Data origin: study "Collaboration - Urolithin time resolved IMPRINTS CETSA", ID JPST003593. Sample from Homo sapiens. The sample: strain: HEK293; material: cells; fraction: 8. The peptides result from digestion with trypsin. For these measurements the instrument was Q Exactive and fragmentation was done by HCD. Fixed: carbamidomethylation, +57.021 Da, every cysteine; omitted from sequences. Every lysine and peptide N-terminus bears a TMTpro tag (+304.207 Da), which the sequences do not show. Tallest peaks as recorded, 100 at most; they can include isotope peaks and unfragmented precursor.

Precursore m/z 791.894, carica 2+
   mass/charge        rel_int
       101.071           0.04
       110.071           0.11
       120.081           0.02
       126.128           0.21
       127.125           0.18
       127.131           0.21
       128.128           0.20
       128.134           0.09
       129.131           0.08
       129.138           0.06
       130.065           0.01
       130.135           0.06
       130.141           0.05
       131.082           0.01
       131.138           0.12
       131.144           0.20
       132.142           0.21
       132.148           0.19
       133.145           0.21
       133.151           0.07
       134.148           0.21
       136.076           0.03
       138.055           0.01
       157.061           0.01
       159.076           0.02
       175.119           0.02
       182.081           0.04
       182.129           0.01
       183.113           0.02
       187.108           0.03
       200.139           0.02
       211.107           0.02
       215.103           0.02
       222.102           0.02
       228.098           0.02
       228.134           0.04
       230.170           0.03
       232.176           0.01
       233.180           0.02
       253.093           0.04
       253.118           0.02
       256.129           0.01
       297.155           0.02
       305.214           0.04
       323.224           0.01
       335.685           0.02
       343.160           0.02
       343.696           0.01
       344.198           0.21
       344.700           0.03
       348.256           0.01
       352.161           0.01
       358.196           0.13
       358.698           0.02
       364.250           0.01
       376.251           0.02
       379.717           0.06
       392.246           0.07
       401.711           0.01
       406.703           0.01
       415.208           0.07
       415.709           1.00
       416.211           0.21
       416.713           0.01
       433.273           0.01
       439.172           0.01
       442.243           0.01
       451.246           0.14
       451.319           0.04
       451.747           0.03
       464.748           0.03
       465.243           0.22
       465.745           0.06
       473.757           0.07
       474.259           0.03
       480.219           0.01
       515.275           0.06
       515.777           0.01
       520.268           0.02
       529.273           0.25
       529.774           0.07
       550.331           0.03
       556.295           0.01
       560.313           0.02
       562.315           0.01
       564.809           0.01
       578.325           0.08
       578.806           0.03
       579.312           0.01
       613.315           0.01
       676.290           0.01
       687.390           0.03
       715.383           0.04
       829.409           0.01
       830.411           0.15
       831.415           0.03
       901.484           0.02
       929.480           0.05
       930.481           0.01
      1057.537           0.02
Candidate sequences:
  SWHDVQVSSAY	0.99
Elemental formula: C65[13C]7H104N16[15N]2O22 | Calculated monoisotopic mass: 1581.7748 Da | Explained intensity: 59% | Source protein: Tumor protein D54 (TPD52L2, O43399) | Protein's organism: Homo sapiens | Precursor neutral mass: 1581.773 Da
Assigned peaks:
101.07  imm(Q)
110.07  imm(H)
126.13  reporter ion
127.13  reporter ion
127.13  reporter ion
128.13  reporter ion
128.13  reporter ion
129.13  reporter ion
129.14  reporter ion
130.14  reporter ion
130.14  reporter ion
131.14  reporter ion
131.14  reporter ion
132.14  reporter ion
132.15  reporter ion
133.15  reporter ion
133.15  reporter ion
134.15  reporter ion
136.08  imm(Y)
182.08  y1
253.12  y2
305.21  cleaved tag
343.16  int. DVQ
352.16  int. HDV
364.25  a1
392.25  b1
439.17  int. WHD
465.24  b5++
465.75  b5++ isotope
480.22  int. HDVQ
520.27  b6-H2O++
529.27  b6++
529.77  b6++ isotope
550.33  a2
560.31  b2-H2O
578.33  b2
578.81  b7++
579.31  b7++ isotope
613.32  b8-H2O++
687.39  a3
715.38  b3
830.41  b4
831.42  b4 isotope
901.48  a5
929.48  b5
930.48  b5 isotope
1057.54  b6